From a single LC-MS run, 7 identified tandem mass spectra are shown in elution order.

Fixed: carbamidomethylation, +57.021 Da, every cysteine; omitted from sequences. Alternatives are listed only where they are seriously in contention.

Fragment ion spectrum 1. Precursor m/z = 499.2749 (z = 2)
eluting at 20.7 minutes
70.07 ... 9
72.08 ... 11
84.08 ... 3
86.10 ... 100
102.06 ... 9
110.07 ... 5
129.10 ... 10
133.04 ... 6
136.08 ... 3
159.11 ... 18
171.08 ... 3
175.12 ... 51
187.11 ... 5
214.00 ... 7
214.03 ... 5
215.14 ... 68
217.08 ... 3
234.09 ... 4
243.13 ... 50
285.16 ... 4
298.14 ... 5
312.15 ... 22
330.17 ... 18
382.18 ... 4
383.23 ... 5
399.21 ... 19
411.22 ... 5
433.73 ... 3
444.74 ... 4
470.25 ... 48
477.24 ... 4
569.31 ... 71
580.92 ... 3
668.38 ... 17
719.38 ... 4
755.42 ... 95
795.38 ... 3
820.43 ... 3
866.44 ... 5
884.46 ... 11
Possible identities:
  LESVVASHR 0.99
Ion assignments:
72.08,V immonium
86.10,L/I immonium
102.06,E immonium
110.07,H immonium
159.11,int SV-28
175.12,y1
187.11,int SV
215.14,a2
217.08,int ES
243.13,b2
285.16,y5^2+
330.17,b3
382.18,y3-17
399.21,y3
411.22,b4-18
433.73,y8-18^2+
470.25,y4
569.31,y5
668.38,y6
755.42,y7
884.46,y8

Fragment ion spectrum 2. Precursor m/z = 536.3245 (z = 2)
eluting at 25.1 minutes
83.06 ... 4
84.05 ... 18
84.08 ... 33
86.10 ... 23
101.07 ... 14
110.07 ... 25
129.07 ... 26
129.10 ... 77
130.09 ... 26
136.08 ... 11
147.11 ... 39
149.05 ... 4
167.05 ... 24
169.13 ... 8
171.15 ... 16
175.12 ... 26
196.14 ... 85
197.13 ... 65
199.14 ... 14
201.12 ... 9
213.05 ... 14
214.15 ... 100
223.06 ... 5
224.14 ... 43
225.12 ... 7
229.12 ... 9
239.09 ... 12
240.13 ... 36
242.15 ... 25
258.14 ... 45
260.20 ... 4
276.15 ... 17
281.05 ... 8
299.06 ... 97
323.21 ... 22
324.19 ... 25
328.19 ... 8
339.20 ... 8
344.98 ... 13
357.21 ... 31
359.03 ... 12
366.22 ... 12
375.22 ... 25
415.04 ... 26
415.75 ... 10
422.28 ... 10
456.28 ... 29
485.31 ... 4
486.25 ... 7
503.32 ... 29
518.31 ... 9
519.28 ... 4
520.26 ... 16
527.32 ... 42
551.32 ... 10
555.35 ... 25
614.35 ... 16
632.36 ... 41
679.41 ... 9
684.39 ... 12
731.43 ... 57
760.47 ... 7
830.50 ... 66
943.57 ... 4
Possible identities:
  QIVVEKVEK 0.99
Ion assignments:
84.05,E-18 immonium
84.08,K-17 immonium
86.10,L/I immonium
101.07,a1
129.10,y1-18
130.09,y1-17
147.11,y1
171.15,int VV-28
199.14,int VV
201.12,int VE-28
214.15,a2
224.14,b2-18
225.12,b2-17
229.12,int VE
242.15,b2
258.14,y2-18
276.15,y2
323.21,b3-18
324.19,b3-17
328.19,int VVE
357.21,y3-18
366.22,y6^2+
375.22,y3
415.75,y7^2+
422.28,b4-18
456.28,int VVEK
485.31,y4-18
486.25,int EKVE
503.32,y4
527.32,prec-18^2+
551.32,b5-18
614.35,y5-18
632.36,y5
679.41,b6-18
731.43,y6
830.50,y7

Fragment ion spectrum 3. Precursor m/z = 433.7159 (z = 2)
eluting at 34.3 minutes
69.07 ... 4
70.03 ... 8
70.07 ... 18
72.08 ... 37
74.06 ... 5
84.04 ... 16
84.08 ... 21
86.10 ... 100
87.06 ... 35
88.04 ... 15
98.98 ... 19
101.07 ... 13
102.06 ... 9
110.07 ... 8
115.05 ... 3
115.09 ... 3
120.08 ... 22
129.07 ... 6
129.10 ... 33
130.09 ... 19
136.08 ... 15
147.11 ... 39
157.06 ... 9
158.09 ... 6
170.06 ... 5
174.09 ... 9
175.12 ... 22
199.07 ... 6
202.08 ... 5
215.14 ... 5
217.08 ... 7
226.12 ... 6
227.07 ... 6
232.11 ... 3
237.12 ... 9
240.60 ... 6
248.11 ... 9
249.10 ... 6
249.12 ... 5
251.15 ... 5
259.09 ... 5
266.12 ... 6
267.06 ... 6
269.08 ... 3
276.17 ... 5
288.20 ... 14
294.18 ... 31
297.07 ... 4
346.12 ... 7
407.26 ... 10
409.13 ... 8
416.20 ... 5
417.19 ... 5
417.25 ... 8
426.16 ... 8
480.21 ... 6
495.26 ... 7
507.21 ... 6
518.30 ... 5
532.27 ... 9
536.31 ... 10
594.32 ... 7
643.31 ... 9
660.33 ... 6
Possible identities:
  NSEEIFK 0.99
Ion assignments:
84.04,E-18 immonium
84.08,K-17 immonium
86.10,L/I immonium
87.06,a1
102.06,E immonium
120.08,F immonium
129.10,y1-18
130.09,y1-17
147.11,y1
174.09,a2
202.08,b2
276.17,y2-18
294.18,y2
346.12,int SEE
407.26,y3
518.30,y4-18
536.31,y4

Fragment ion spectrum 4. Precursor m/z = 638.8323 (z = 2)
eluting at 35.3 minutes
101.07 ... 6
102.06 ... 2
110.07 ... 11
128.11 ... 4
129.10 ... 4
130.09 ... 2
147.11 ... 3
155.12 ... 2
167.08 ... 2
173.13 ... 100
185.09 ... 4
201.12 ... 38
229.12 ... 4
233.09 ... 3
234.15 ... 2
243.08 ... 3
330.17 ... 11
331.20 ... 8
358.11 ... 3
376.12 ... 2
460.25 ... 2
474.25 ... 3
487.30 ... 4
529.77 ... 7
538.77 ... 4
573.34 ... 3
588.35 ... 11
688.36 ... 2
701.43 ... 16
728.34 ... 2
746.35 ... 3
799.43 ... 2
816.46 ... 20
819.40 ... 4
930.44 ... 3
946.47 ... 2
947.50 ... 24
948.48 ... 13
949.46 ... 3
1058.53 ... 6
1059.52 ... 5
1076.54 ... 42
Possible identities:
  TVEMDLTRPSK 0.99
Ion assignments:
102.06,E immonium
129.10,y1-18
130.09,y1-17
147.11,y1
167.08,int PS-18
173.13,a2
185.09,int PS
201.12,b2
229.12,int VE
234.15,y2
330.17,b3
331.20,y3
358.11,int EMD-18
376.12,int EMD
474.25,y8^2+
487.30,y4
529.77,y9-18^2+
538.77,y9^2+
588.35,y5
701.43,y6
799.43,y7-17
816.46,y7
946.47,b8
947.50,y8
1058.53,y9-18
1059.52,y9-17
1076.54,y9

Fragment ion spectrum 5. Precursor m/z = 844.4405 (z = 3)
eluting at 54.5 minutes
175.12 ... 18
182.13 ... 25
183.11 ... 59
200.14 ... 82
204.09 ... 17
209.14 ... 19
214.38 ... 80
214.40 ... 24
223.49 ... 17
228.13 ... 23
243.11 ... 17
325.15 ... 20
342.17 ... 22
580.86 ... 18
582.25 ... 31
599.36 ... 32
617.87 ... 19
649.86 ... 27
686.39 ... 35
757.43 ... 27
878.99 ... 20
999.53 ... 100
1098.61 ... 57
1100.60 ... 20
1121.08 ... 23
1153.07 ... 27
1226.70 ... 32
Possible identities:
  QVNQELFDM[+15.9949]ALKVNQASPAQRK 0.90
Ion assignments:
200.14,a2
228.13,b2
243.11,int NQ
325.15,b3-17
342.17,b3
582.25,b5-17
599.36,y5
686.39,y6
757.43,y7
999.53,y9
1098.61,y10
1226.70,y11

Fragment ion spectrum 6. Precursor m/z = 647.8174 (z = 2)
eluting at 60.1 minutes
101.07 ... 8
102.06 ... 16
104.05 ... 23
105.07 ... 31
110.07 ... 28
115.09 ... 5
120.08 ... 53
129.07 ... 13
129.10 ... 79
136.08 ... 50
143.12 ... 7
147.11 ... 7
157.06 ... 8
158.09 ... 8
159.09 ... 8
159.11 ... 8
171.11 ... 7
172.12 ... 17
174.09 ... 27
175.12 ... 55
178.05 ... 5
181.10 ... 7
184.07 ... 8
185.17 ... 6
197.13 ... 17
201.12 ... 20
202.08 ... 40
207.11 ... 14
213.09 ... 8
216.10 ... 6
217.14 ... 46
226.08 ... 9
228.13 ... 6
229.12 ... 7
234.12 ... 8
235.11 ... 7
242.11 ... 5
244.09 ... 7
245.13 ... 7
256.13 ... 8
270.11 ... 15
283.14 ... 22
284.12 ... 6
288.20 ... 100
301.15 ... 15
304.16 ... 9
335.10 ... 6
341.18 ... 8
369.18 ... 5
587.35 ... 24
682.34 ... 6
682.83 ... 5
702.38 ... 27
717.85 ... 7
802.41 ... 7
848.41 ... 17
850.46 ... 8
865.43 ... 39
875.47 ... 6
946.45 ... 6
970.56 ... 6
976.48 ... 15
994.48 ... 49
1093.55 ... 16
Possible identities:
  NSVEYDIADIR 0.99
Ion assignments:
102.06,E immonium
136.08,Y immonium
158.09,y1-17
174.09,a2
175.12,y1
184.07,b2-18
201.12,int VE-28
202.08,b2
229.12,int VE
283.14,b3-18
284.12,b3-17
288.20,y2
301.15,b3
587.35,y5
702.38,y6
848.41,y7-17
865.43,y7
976.48,y8-18
994.48,y8
1093.55,y9

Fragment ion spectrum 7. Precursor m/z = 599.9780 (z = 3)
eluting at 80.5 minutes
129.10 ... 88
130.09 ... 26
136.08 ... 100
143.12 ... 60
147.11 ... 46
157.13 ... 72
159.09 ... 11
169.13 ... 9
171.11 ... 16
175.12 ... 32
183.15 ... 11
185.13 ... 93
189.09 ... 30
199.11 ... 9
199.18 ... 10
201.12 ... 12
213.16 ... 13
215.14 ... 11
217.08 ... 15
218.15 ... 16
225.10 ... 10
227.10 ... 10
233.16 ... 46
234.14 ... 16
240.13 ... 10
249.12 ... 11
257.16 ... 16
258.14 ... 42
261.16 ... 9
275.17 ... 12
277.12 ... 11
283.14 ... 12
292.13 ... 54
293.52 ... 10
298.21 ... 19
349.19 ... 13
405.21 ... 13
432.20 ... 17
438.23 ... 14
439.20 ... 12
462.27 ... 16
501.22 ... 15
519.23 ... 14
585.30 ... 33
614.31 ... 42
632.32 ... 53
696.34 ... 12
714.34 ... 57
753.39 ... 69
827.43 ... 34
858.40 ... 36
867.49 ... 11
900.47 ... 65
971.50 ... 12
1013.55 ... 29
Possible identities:
  FFHSLPELIEFYQK 0.99
Ion assignments:
129.10,y1-18
130.09,y1-17
136.08,Y immonium
147.11,y1
257.16,y2-18
258.14,y2-17
275.17,y2
405.21,y6-18^2+
432.20,b3
438.23,y3
439.20,int FYQ
501.22,b4-18
519.23,b4
585.30,y4
614.31,b5-18
632.32,b5
696.34,y5-18
714.34,y5
827.43,y6
971.50,b8

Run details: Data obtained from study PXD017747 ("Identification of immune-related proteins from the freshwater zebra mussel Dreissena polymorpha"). Derived from Dreissena polymorpha. Digested with trypsin. Source instrument: Q Exactive HF.